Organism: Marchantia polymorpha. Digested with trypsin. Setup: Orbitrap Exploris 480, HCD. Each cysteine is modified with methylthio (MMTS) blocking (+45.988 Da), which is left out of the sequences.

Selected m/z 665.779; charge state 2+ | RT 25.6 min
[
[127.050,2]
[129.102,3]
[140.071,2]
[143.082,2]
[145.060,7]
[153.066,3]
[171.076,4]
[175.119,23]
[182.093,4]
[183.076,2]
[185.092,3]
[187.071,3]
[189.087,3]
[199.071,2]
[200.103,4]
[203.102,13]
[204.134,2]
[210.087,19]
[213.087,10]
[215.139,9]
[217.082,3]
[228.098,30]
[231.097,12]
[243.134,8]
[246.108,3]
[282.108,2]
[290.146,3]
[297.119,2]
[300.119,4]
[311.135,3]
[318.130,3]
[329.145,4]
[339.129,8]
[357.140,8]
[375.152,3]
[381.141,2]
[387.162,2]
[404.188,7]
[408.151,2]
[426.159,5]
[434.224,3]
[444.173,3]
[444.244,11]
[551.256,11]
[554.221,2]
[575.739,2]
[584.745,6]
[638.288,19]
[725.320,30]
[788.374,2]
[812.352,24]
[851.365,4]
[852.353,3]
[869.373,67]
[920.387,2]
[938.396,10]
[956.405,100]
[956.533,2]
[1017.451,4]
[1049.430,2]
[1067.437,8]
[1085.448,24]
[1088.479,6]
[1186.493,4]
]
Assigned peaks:
* 175.119 = y1+
* 290.146 = y2+
* 404.188 = y3+
* 551.256 = y4+
* 638.288 = y5+
* 725.320 = y6+
* 812.352 = y7+
* 869.373 = y8+
* 956.405 = y9+
* 1085.448 = y10+
* 1186.493 = y11+
* 145.060 = b2+
* 246.108 = b3+
* 375.152 = b4+
* 387.162 = y3-NH3+
* 851.365 = y8-H2O+
* 852.353 = y8-NH3+
* 938.396 = y9-H2O+
* 1067.437 = y10-H2O+
* 584.745 = y11-H2O++
* 127.050 = b2-H2O+
* 228.098 = b3-H2O+
* 357.140 = b4-H2O+
* 444.173 = b5-H2O+
* 171.076 = int ST-H2O
* 189.087 = int ST
* 199.071 = int ES-H2O
* 203.102 = int TE-CO
* 213.087 = int TE-H2O
* 217.082 = int ES
* 231.097 = int TE
* 300.119 = int STE-H2O
* 318.130 = int STE
Suggested sequence: GSTESGSSSFNDR, probability 99%
Calculated mass: 1329.5433 Da
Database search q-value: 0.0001
From protein: COP1-interacting protein 7 (AXG93_3544s1010, A0A176VPS5)
Location: 827-839
Order not fixed by the main ion series: G1-S2